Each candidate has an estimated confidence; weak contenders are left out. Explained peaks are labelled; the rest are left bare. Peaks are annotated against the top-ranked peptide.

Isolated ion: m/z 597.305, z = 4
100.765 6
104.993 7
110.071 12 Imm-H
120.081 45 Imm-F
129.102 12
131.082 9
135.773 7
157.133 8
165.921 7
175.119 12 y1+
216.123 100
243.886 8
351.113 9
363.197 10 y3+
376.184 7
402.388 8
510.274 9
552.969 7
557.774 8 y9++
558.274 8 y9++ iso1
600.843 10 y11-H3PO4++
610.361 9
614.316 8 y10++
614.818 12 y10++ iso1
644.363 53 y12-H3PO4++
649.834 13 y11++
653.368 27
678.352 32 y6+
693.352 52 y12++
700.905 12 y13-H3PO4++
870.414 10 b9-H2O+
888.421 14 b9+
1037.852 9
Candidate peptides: {"LFGHSSTSALSAILRS[+79.9663]PAFTSR": "90%"}
Elemental formula: C102H165N30O34P
Theoretical neutral mass: 2385.1842 Da
Bonds covered: 8 of 21
Source protein: E3 ubiquitin-protein ligase HUWE1 (HUWE1, Q7Z6Z7)
Position in protein: 3112-3133
Taxon: Homo sapiens
Residues the ladder does not order: L1-A9, L14-S16, P17-F19, T20-S21

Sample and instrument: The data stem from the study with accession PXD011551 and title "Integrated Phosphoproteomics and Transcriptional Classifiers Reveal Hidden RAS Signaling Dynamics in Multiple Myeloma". Biological source: Homo sapiens. The peptides result from digestion with trypsin. Instrument: Q Exactive Plus (fragmentation by HCD).